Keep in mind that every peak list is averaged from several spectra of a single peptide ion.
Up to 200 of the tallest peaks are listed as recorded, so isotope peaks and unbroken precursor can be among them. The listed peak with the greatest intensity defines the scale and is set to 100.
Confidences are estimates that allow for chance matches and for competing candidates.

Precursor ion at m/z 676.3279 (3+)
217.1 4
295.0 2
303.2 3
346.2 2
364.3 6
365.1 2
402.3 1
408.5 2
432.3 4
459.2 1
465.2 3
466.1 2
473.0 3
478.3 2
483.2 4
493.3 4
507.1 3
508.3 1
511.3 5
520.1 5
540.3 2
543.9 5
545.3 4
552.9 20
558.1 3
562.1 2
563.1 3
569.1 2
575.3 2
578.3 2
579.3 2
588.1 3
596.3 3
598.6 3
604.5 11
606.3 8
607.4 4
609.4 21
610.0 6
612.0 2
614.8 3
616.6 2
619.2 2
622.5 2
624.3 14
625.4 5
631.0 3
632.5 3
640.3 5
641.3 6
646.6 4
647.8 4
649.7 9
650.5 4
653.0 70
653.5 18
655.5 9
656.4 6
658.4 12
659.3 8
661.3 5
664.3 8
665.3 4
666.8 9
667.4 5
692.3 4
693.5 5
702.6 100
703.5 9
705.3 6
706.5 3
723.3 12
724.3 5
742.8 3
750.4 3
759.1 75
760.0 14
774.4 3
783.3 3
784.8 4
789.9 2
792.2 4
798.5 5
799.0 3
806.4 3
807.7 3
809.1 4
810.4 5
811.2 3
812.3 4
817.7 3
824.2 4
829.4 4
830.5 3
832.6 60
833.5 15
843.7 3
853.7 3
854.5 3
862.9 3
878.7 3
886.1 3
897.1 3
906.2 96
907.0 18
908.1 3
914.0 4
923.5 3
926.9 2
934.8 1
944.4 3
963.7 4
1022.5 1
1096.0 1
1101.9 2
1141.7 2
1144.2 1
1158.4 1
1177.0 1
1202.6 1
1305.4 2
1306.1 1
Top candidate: TDFFLVSLC(+57.02)DHFLEGAR
Conf.: very high, 99%
Molecular formula: C92H135N23O27S
Cleavages seen: 13 of 16
Protein: Eukaryotic translation initiation factor 3 subunit E (int6, O94513)
Stretches of unproven order: T1-D2, G15-R17
Marked peaks:
  217.1 b2+
  303.2 y3+
  432.3 y4+
  511.3 b4+
  545.3 y5+
  552.9 y9++
  604.5 y15+++
  606.3 b5-H2O+
  607.4 b5-H2O+ 13C
  609.4 y10++
  624.3 b5+
  625.4 b5+ 13C
  653.0 y11++
  692.3 y6+
  702.6 y12++
  723.3 b6+
  724.3 b6+ 13C
  759.1 y13++
  810.4 b7+
  829.4 y7+
  832.6 y14++
  906.2 y15++
  923.5 b8+
  944.4 y8+

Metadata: The sample material stems from Schizosaccharomyces pombe. Fragmentation = CID. Fragments were measured at unit resolution, so match them within 0.5 m/z.